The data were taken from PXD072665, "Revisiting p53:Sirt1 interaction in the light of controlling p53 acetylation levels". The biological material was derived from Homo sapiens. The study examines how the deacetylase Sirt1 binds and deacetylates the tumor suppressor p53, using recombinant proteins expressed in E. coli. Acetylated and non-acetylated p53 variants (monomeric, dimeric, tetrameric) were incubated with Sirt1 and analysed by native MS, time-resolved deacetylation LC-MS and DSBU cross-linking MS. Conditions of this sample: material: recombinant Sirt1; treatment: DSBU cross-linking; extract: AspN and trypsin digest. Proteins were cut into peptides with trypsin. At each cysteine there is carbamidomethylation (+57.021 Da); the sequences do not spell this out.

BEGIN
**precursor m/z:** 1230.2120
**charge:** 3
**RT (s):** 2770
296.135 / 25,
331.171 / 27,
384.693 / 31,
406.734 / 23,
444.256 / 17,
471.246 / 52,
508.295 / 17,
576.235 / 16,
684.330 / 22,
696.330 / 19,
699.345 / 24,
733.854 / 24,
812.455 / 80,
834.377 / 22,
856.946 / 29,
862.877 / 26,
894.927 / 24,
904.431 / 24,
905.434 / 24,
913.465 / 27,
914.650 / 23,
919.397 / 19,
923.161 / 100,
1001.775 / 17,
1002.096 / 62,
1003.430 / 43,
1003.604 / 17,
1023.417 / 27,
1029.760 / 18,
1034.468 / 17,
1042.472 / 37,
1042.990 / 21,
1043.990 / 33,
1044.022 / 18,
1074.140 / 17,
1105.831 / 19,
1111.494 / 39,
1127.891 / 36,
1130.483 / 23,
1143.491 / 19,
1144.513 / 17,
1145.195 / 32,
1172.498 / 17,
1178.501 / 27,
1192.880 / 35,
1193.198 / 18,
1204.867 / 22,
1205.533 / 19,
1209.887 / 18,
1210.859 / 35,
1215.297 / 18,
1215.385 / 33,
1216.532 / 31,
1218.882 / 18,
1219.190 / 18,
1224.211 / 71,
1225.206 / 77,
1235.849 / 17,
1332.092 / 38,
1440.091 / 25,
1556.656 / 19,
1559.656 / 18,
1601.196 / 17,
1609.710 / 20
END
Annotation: 812.455 -> y6, 406.734 -> y6++, 1042.472 -> y18++, 1143.491 -> y20++, 1609.710 -> y28++, 471.246 -> b4, 508.295 -> y4-NH3, 733.854 -> y13-NH3++, 904.431 -> y16-H2O++, 1601.196 -> y28-NH3++, 1224.211 -> prec-H2O+++, 296.135 -> internal ASH
Possible peptides:
  DEIITNGFHSCESDEEDRASHASSSDWTPRPR: 60%
  anything else: 40%
Observed mass: 3687.614 Da